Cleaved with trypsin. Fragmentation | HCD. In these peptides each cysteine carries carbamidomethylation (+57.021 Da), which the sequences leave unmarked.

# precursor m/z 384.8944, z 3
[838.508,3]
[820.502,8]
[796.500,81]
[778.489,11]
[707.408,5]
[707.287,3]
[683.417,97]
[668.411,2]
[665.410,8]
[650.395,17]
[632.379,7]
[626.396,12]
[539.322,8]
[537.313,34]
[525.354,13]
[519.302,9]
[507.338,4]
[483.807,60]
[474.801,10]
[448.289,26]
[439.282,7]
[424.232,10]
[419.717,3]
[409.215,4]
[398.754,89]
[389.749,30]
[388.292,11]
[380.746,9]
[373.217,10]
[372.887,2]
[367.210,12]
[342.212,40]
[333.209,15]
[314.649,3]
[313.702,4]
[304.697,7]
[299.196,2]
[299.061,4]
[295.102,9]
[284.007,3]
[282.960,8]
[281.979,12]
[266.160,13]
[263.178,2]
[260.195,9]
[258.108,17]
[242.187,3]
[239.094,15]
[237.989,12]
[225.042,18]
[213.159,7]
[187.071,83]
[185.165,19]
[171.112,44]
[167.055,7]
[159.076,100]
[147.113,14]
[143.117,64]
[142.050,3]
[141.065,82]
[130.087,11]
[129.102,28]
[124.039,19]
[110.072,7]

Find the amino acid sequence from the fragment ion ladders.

Neutral mass 1151.661 Da (precursor m/z 384.8944, 3+).

Reading from the C-terminal end, the y series starts at water plus a proton (19.018):
y1 147.113: +128.095 = K
y2 260.195: +113.082 = L/I
y3 388.292: +128.097 = K
y4 525.354: +137.062 = H
y5 626.396: +101.042 = T
y6 683.417: +57.021 = G
y7 796.500: +113.083 = L/I
From the last y ion to the intact peptide (MH+): 356.17 = residues not identified by this step

Starting from a proton (1.007), the b series reads from the N-terminus:
b ion 187.071: +186.064 = a gap that may be W, or A + D, or E + G (this step gives no order)
b ion 258.108: +71.037 = A

From b 258.108, y 796.500 and the neutral mass: 99.07 = V

Together the steps give <gap 186.064>AVLGTHKLK, with each open stretch written as its mass. L is written for L/I.

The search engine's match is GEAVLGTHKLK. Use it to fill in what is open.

186.064: GE, 186.064 by calculation
Calculated mass 1151.666 Da; observed 1151.661 Da.

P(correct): 0.99
Peak assignments: 147.113 = y1, 260.195 = y2, 388.292 = y3, 525.354 = y4, 263.178 = y4^2, 626.396 = y5, 313.702 = y5^2, 683.417 = y6, 342.212 = y6^2, 796.500 = y7, 398.754 = y7^2, 448.289 = y8^2, 299.196 = y8^3, 483.807 = y9^2, 187.071 = b2, 258.108 = b3, 129.102 = y1-H2O, 130.087 = y1-NH3, 242.187 = y2-H2O, 507.338 = y4-H2O, 304.697 = y5-H2O^2, 665.410 = y6-H2O, 333.209 = y6-H2O^2, 778.489 = y7-H2O, 389.749 = y7-H2O^2, 439.282 = y8-H2O^2, 474.801 = y9-H2O^2, 539.322 = y10-H2O^2, 159.076 = a2, 143.117 = internal AV-CO, 171.112 = internal AV, 185.165 = internal VL-CO, 213.159 = internal VL, 266.160 = internal HK, 367.210 = internal THK, 409.215 = internal LGTH, 424.232 = internal GTHK, 110.072 = immonium H